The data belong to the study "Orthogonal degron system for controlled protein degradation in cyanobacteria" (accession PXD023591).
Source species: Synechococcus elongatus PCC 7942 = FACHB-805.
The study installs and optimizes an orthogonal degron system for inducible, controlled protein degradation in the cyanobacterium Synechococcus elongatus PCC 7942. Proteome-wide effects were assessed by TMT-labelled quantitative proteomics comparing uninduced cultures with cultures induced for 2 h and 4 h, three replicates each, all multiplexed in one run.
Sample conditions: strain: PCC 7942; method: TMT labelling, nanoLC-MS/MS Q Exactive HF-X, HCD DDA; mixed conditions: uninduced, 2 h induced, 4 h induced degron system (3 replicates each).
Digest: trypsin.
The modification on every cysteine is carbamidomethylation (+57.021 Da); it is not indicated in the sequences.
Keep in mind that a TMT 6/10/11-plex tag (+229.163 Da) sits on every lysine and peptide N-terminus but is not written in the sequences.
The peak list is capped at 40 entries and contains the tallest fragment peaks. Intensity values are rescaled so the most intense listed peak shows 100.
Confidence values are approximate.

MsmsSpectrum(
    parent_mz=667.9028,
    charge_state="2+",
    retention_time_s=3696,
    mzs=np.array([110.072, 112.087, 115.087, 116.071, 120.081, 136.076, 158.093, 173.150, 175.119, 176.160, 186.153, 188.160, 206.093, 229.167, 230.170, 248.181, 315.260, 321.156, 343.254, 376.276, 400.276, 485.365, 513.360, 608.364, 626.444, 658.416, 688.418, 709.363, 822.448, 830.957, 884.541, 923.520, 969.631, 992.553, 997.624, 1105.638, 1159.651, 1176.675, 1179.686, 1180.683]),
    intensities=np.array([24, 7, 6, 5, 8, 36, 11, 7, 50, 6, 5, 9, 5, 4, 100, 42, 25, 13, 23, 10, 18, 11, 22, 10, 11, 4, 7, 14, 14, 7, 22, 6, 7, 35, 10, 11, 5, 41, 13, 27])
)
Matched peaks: R-NH3 immonium 112.087, Y immonium 136.076, y1-NH3 158.093, y1 175.119, cleaved tag 230.170, a1 315.260, y2-NH3 321.156, b1 343.254, b2 400.276, a3 485.365, b3 513.360, b4 626.444, y7 709.363, y8 822.448, b8 884.541, a9 969.631, y10 992.553, b9 997.624
Rank 1: IGIIGGSGLYR
Match confidence: secure, 99%
Elemental formula: C58[13C]4H104N15[15N]O16
Precursor error: -0.8 ppm
Matched intensity: 62%
Bond coverage: 7 of 10
Source protein: S-methyl-5'-thioadenosine phosphorylase (mtnP, Q31PR6)
Residues: 6-16
Taxon: Synechococcus elongatus
Precursor neutral mass: 1333.791 Da
Stretches of unproven order: G5-G8